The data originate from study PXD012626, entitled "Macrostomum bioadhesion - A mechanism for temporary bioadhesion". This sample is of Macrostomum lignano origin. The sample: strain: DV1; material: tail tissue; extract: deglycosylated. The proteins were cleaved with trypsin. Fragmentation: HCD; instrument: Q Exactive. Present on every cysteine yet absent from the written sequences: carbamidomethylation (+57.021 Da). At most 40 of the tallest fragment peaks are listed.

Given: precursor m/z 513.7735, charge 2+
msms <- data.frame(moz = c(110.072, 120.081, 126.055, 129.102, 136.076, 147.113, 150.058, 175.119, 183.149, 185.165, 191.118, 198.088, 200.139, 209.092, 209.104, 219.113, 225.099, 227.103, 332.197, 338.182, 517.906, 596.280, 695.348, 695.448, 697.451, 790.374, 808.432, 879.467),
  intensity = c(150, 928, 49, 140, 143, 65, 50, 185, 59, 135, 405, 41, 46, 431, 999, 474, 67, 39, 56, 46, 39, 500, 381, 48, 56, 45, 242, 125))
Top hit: FALVGNSYR
ID confidence: confident
Modified residues: none; Precursor mass error: +2.9 ppm
Identified fragments: immonium F = 120.081, y5 = 596.280, b2 = 219.113, a2 = 191.118, y6 = 695.348, y7 = 808.432, y1 = 175.119, immonium Y = 136.076, y8 = 879.467, b3 = 332.197, y2 = 338.182